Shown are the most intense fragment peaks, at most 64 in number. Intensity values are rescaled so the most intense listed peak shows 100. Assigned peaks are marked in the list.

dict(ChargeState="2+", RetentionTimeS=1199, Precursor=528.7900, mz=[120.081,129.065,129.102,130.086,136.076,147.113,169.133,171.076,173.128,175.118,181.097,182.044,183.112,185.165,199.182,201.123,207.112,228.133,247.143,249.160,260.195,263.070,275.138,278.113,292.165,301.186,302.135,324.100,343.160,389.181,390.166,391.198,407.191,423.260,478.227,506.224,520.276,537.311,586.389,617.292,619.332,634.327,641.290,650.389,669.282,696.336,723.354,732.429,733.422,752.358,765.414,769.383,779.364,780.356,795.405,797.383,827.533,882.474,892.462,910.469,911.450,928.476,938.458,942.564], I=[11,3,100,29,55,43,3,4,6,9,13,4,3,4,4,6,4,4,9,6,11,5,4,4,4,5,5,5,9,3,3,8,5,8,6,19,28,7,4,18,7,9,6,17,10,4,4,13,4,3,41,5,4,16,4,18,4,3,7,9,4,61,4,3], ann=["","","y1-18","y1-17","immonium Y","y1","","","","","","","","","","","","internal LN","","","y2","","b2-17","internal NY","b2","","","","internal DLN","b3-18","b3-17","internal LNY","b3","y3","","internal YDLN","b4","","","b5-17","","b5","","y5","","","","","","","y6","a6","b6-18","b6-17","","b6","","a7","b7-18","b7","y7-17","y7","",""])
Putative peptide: KYDLNYIK
Chance of being right: 0.99
Other candidates: none
Modified residues: none | Precursor error: +0.3 ppm | Matched intensity: 74% | Residues whose order the peaks leave open: none

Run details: Protein cleavage by trypsin. Which fragmentation method? HCD.